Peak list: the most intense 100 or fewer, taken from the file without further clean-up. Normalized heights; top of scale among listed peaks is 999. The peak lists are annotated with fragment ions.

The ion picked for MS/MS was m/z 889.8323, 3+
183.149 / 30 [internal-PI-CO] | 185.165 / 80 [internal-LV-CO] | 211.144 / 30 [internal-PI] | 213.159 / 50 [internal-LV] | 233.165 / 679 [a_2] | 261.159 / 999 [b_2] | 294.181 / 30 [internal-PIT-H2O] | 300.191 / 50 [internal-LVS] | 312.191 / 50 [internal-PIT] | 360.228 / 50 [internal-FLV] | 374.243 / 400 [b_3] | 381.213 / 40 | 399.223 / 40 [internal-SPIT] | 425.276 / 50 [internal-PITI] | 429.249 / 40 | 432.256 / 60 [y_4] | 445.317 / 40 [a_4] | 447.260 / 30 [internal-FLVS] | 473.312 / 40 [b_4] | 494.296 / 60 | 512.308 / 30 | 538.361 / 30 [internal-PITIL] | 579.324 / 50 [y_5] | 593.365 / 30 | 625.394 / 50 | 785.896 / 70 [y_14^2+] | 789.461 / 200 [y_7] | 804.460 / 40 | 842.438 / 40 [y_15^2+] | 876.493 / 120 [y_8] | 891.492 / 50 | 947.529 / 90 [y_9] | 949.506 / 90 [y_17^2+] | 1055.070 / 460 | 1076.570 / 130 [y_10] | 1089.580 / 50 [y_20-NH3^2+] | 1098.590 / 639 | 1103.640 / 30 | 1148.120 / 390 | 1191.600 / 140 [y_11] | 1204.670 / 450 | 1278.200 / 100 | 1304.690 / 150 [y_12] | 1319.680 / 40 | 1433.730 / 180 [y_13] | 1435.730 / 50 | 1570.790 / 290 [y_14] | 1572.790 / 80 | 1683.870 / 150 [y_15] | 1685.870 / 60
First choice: IFLVSPITILHEIDEASPLFGISR
Confidence: 99%
Mods: none
Chemical formula: C125H199N29O35
Precursor mass error: +2.5 ppm
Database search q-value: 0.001
From protein: ATP-sensitive inward rectifier potassium channel 12 (Kcnj12, P52187)
Protein positions: 262-285

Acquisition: The sample originates from Mus musculus. Experimental condition: material: brain. The enzyme used for digestion was trypsin. The instrument in this experiment was Q Exactive.